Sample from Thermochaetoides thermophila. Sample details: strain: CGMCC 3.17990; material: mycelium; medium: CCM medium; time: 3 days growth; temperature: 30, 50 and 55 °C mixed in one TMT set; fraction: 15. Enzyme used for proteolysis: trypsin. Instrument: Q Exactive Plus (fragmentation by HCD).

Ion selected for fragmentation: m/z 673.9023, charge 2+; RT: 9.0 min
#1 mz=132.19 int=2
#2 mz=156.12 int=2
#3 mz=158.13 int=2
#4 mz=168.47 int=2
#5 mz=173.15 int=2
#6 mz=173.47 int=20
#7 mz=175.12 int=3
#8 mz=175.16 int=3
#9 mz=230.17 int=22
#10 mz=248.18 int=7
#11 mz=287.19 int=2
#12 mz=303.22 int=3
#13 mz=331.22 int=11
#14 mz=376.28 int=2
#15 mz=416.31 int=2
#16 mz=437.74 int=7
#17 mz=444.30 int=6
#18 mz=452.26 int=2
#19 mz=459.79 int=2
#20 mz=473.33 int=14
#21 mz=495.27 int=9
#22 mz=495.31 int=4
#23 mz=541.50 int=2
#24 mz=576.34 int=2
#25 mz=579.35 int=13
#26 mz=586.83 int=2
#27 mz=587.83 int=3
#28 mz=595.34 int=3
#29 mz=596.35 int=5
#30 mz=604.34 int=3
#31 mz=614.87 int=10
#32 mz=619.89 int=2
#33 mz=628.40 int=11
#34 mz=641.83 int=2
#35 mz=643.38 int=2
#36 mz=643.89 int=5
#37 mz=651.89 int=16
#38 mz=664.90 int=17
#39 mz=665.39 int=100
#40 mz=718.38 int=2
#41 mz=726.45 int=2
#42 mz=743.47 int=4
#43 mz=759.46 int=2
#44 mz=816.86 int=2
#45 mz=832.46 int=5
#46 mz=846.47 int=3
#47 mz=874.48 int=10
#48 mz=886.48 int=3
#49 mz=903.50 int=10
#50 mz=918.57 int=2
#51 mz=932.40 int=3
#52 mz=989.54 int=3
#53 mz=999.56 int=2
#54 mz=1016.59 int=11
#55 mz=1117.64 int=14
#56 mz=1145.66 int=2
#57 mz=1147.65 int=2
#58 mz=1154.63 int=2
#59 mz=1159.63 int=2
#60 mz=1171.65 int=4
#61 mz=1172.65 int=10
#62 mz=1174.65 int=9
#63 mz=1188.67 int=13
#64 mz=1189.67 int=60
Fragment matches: {"376.28": "y1", "473.33": "y2", "743.47": "y5", "903.50": "y6", "452.26": "y6²⁺", "1016.59": "y7", "331.22": "b1", "444.30": "b2", "604.34": "b3", "874.48": "b6", "437.74": "b6²⁺", "726.45": "y5-NH3", "886.48": "y6-NH3", "999.56": "y7-NH3", "303.22": "a1", "416.31": "a2", "576.34": "a3", "664.90": "precursor-H2O²⁺", "665.39": "precursor-NH3²⁺", "230.17": "whole tag"}
Peptide candidates:
- (tmt)-TLC(cam)GGRPK(tmt) [confident, 99%]
Chemical formula: C52[13C]8H105N15[15N]2O15S; Precursor mass error: -0.4 ppm; Cleavages seen: 5 of 7; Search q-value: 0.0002; Protein match: DUF7707 domain-containing protein (CTHT_0053340, G0SDX5); Residues: 49-56; Organism: Chaetomium thermophilum; Measured neutral mass: 1345.790 Da; Order not fixed by the main ion series: G4-R6